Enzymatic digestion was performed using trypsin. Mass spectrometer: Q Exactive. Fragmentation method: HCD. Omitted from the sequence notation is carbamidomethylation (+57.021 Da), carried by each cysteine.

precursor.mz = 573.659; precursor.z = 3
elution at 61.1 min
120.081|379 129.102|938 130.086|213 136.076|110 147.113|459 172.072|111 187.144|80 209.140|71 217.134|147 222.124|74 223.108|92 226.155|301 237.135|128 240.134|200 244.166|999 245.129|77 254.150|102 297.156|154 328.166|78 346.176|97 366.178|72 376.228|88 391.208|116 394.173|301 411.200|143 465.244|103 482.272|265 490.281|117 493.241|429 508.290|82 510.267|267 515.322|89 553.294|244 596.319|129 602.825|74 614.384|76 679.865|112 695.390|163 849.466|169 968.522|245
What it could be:
  KE(-18.01)GNVPFTLHVATVPK [0.90]
Modified residues: dehydration on E2
Molecular formula: C80H127N21O21
Cleavages seen: 9 of 15
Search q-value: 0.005
Order not shown by the fragments: K1-E2, P6-L9, A12-V14
Peak identities: 120.081 is imm F | 129.102 is y1-H2O+ | 130.086 is y1-NH3+ | 147.113 is y1+ | 172.072 is internal GN | 209.140 is internal HV-CO | 217.134 is internal PF-CO | 222.124 is b2-H2O+ | 223.108 is b2-NH3+ | 226.155 is y2-H2O+ | 237.135 is internal HV | 240.134 is b2+ | 244.166 is y2+ | 245.129 is internal PF | 297.156 is b3+ | 328.166 is internal PFT-H2O | 346.176 is internal PFT | 376.228 is y7++ | 394.173 is b4-NH3+ | 411.200 is b4+ | 482.272 is a5+ | 493.241 is b5-NH3+ | 510.267 is b5+ | 515.322 is y5+ | 553.294 is b10++ | 596.319 is internal PFTLH | 602.825 is b11++ | 614.384 is y6+ | 679.865 is b13-H2O++ | 695.390 is internal PFTLHV | 968.522 is b9+